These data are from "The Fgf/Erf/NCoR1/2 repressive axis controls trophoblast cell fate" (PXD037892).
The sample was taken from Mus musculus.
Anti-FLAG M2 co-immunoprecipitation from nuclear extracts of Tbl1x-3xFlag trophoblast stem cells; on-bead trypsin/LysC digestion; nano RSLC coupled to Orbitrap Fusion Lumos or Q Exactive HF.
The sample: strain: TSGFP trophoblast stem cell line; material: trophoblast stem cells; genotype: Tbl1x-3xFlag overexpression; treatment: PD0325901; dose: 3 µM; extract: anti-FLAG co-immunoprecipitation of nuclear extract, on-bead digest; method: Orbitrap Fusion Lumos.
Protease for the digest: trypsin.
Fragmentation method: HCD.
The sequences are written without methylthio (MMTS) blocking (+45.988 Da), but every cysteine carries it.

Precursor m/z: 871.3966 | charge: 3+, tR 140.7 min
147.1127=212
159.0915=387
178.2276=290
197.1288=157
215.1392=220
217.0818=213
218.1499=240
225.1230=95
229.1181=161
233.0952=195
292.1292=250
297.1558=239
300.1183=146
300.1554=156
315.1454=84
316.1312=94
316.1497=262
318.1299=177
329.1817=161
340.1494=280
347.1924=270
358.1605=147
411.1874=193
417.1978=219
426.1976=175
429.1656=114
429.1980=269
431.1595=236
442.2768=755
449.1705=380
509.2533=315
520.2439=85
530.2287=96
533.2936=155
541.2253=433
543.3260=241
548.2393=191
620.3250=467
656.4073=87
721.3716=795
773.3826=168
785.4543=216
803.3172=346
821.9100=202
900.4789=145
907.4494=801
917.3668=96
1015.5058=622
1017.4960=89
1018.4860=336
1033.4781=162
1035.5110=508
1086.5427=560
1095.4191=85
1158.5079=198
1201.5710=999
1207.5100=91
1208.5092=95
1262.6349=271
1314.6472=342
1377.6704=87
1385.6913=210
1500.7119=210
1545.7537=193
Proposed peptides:
- MTSEVPAQEDFDGGIQWTSSVEAK 99%
Mods: none | Formula: C112H170N28O42S | Monoisotopic mass: 2611.1748 Da | Matched intensity: 50% | From protein: Probable ATP-dependent RNA helicase DDX52 (Ddx52, Q8K301) | Position in protein: 93-116 | Taxon: Mus musculus | Precursor neutral mass: 2611.168 Da | Residues the ladder does not order: M1-T2, S3-E4, P6-F11, G13-I15, S20-V21
Ion assignments: y1 (147.1127); W immonium (159.0915); y2 (218.1499); b2 (233.0952); a3 (292.1292); internal PAQ (297.1558); internal TSE-H2O (300.1183); internal VEA (300.1554); internal SEV (316.1497); internal TSE (318.1299); y3-H2O (329.1817); y3 (347.1924); internal TSEV (417.1978); internal PAQE (426.1976); b4-H2O (431.1595); b4 (449.1705); y9-H2O++ (509.2533); a5 (520.2439); b5-H2O (530.2287); y5 (533.2936); internal PAQED (541.2253); b5 (548.2393); y6 (620.3250); y7 (721.3716); y8 (907.4494); y9-H2O (1017.4960); y9-NH3 (1018.4860); y9 (1035.5110); y12 (1262.6349); y13 (1377.6704)